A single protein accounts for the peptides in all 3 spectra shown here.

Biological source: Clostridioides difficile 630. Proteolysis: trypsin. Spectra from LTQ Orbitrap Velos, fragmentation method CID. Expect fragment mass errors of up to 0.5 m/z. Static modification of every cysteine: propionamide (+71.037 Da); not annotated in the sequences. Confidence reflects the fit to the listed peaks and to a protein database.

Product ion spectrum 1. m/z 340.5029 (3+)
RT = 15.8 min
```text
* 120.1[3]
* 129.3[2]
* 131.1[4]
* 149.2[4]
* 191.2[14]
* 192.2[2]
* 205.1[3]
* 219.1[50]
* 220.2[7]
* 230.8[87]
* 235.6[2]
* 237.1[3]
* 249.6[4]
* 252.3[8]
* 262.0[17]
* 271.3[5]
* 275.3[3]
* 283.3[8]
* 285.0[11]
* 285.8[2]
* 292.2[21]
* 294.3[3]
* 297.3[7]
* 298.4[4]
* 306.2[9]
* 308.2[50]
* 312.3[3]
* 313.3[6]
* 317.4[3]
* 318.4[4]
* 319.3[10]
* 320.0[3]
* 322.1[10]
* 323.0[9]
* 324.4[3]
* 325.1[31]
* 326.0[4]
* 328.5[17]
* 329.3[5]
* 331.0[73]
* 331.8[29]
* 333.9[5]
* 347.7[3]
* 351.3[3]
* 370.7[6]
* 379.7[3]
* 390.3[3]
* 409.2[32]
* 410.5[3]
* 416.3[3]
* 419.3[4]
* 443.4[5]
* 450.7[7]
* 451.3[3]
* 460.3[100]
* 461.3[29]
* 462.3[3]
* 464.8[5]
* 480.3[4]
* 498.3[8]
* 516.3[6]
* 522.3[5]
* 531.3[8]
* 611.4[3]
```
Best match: TSHTAIM(ox)SR [confident]
Assignments:
```text
* 120.1[3] (?)
* 129.3[2] (?)
* 131.1[4] (?)
* 149.2[4] (?)
* 191.2[14] (?)
* 192.2[2] (?)
* 205.1[3] (?)
* 219.1[50] (?)
* 220.2[7] (?)
* 230.8[87] (?)
* 235.6[2] (?)
* 237.1[3] (?)
* 249.6[4] (?)
* 252.3[8] (?)
* 262.0[17] (y2 or y4++)
* 271.3[5] (?)
* 275.3[3] (?)
* 283.3[8] (?)
* 285.0[11] (?)
* 285.8[2] (?)
* 292.2[21] (?)
* 294.3[3] (?)
* 297.3[7] (?)
* 298.4[4] (?)
* 306.2[9] (b6++)
* 308.2[50] (b3-H2O)
* 312.3[3] (?)
* 313.3[6] (?)
* 317.4[3] (?)
* 318.4[4] (?)
* 319.3[10] (?)
* 320.0[3] (?)
* 322.1[10] (?)
* 323.0[9] (?)
* 324.4[3] (?)
* 325.1[31] (?)
* 326.0[4] (?)
* 328.5[17] (?)
* 329.3[5] (?)
* 331.0[73] (?)
* 331.8[29] (?)
* 333.9[5] (?)
* 347.7[3] (?)
* 351.3[3] (?)
* 370.7[6] (?)
* 379.7[3] (?)
* 390.3[3] (?)
* 409.2[32] (y3)
* 410.5[3] (?)
* 416.3[3] (?)
* 419.3[4] (?)
* 443.4[5] (?)
* 450.7[7] (?)
* 451.3[3] (?)
* 460.3[100] (?)
* 461.3[29] (?)
* 462.3[3] (?)
* 464.8[5] (?)
* 480.3[4] (?)
* 498.3[8] (b5)
* 516.3[6] (?)
* 522.3[5] (y4)
* 531.3[8] (?)
* 611.4[3] (b6)
```

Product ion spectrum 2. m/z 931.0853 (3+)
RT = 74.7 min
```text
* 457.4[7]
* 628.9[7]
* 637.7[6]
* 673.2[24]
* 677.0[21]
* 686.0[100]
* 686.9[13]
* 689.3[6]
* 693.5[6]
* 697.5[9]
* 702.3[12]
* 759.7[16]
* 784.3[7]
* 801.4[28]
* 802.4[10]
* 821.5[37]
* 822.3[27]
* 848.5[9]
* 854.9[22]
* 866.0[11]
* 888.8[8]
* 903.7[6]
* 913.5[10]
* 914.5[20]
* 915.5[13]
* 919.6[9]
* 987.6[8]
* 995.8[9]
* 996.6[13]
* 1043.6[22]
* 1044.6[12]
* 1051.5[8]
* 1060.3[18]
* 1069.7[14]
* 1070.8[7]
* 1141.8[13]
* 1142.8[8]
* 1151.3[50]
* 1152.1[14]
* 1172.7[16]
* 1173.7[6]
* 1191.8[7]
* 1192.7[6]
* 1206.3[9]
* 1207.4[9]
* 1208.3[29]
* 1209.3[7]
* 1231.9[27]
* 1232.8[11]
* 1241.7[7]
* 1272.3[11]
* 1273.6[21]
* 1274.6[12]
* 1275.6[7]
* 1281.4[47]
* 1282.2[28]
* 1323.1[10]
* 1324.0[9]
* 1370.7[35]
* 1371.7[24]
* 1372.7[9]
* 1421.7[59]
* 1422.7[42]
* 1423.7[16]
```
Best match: TEFLYM(ox)DRDSFPTEEIQYEAYK [confident]
Assignments:
```text
* 457.4[7] (?)
* 628.9[7] (?)
* 637.7[6] (?)
* 673.2[24] (y5)
* 677.0[21] (y11-H2O++)
* 686.0[100] (y11++)
* 686.9[13] (?)
* 689.3[6] (?)
* 693.5[6] (?)
* 697.5[9] (?)
* 702.3[12] (b11-H2O++)
* 759.7[16] (b12++ or y12++)
* 784.3[7] (?)
* 801.4[28] (y6 or b6)
* 802.4[10] (?)
* 821.5[37] (?)
* 822.3[27] (?)
* 848.5[9] (?)
* 854.9[22] (?)
* 866.0[11] (b14-H2O++)
* 888.8[8] (?)
* 903.7[6] (?)
* 913.5[10] (?)
* 914.5[20] (y7)
* 915.5[13] (y7 iso1)
* 919.6[9] (?)
* 987.6[8] (?)
* 995.8[9] (b16++ or y16++)
* 996.6[13] (?)
* 1043.6[22] (y8)
* 1044.6[12] (y8 iso1)
* 1051.5[8] (?)
* 1060.3[18] (b17++)
* 1069.7[14] (y17++)
* 1070.8[7] (?)
* 1141.8[13] (b18++)
* 1142.8[8] (?)
* 1151.3[50] (y18++)
* 1152.1[14] (?)
* 1172.7[16] (y9)
* 1173.7[6] (y9 iso1)
* 1191.8[7] (?)
* 1192.7[6] (?)
* 1206.3[9] (b19++)
* 1207.4[9] (y19++)
* 1208.3[29] (?)
* 1209.3[7] (?)
* 1231.9[27] (?)
* 1232.8[11] (?)
* 1241.7[7] (b20++)
* 1272.3[11] (y20-H2O++)
* 1273.6[21] (y10)
* 1274.6[12] (?)
* 1275.6[7] (?)
* 1281.4[47] (y20++)
* 1282.2[28] (?)
* 1323.1[10] (b21++)
* 1324.0[9] (?)
* 1370.7[35] (y11)
* 1371.7[24] (y11 iso1)
* 1372.7[9] (?)
* 1421.7[59] (b11)
* 1422.7[42] (b11 iso1)
* 1423.7[16] (?)
```

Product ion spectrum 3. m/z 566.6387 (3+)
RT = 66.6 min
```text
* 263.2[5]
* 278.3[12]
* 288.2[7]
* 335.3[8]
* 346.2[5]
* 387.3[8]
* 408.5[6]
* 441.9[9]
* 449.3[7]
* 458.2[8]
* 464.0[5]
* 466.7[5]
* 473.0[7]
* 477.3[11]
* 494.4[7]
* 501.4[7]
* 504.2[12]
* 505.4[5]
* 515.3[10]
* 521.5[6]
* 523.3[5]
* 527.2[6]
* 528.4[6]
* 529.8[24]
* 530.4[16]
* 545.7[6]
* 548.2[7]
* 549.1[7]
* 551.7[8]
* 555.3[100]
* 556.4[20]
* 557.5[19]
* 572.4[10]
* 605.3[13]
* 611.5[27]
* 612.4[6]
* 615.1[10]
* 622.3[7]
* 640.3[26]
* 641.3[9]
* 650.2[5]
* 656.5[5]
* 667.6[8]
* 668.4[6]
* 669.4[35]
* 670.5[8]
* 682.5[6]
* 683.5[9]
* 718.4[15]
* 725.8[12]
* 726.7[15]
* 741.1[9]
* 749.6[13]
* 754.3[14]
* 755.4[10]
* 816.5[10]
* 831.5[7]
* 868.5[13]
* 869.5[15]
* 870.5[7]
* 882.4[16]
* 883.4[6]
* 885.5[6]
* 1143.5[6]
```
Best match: ISYLYNQFNPAVLR [confident]
Assignments:
```text
* 263.2[5] (?)
* 278.3[12] (y5++)
* 288.2[7] (y2)
* 335.3[8] (y6++)
* 346.2[5] (b3-H2O)
* 387.3[8] (y3)
* 408.5[6] (?)
* 441.9[9] (b7++)
* 449.3[7] (a4)
* 458.2[8] (y4)
* 464.0[5] (?)
* 466.7[5] (?)
* 473.0[7] (y8++)
* 477.3[11] (b4)
* 494.4[7] (?)
* 501.4[7] (?)
* 504.2[12] (?)
* 505.4[5] (?)
* 515.3[10] (b8++)
* 521.5[6] (?)
* 523.3[5] (?)
* 527.2[6] (?)
* 528.4[6] (?)
* 529.8[24] (y9++)
* 530.4[16] (?)
* 545.7[6] (?)
* 548.2[7] (?)
* 549.1[7] (?)
* 551.7[8] (?)
* 555.3[100] (y5)
* 556.4[20] (y5 iso1)
* 557.5[19] (?)
* 572.4[10] (b9++)
* 605.3[13] (?)
* 611.5[27] (y10++)
* 612.4[6] (?)
* 615.1[10] (?)
* 622.3[7] (b5-H2O)
* 640.3[26] (b5)
* 641.3[9] (b5 iso1)
* 650.2[5] (?)
* 656.5[5] (b11++)
* 667.6[8] (?)
* 668.4[6] (?)
* 669.4[35] (y6)
* 670.5[8] (y6 iso1)
* 682.5[6] (?)
* 683.5[9] (?)
* 718.4[15] (?)
* 725.8[12] (?)
* 726.7[15] (?)
* 741.1[9] (?)
* 749.6[13] (y12++)
* 754.3[14] (b6)
* 755.4[10] (?)
* 816.5[10] (y7)
* 831.5[7] (?)
* 868.5[13] (?)
* 869.5[15] (?)
* 870.5[7] (?)
* 882.4[16] (b7)
* 883.4[6] (b7 iso1)
* 885.5[6] (?)
* 1143.5[6] (b9)
```

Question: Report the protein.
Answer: Phosphoenolpyruvate-protein phosphotransferase (ptsI, Q183J1).

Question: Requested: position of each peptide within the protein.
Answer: TSHTAIMSR (186-194), TEFLYMDRDSFPTEEIQYEAYK (296-317), ISYLYNQFNPAVLR (469-482).

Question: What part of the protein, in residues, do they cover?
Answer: They cover 8% of the protein, 45 of its 570 residues.